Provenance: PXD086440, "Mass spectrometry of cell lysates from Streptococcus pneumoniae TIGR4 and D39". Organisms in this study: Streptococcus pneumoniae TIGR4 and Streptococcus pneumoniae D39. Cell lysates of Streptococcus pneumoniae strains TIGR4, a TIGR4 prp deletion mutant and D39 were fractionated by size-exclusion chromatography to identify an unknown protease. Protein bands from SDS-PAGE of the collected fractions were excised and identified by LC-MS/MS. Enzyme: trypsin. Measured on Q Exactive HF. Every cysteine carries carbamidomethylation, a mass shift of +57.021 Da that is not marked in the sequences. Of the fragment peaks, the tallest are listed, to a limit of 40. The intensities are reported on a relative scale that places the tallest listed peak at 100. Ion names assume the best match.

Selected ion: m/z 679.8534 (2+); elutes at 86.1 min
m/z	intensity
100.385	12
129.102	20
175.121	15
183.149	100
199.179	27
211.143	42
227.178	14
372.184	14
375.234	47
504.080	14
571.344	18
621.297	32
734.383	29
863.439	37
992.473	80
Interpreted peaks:
* 129.102 = a2+
* 175.121 = y1+
* 183.149 = internal PI-CO
* 211.143 = internal PI
* 375.234 = y3+
* 621.297 = y5+
* 734.383 = y6+
* 863.439 = y7+
* 992.473 = y8+
Call: GVPIEEIMDSIR (0.60) or GVPLEEIMDSIR (0.35)
Measured neutral mass: 1357.692 Da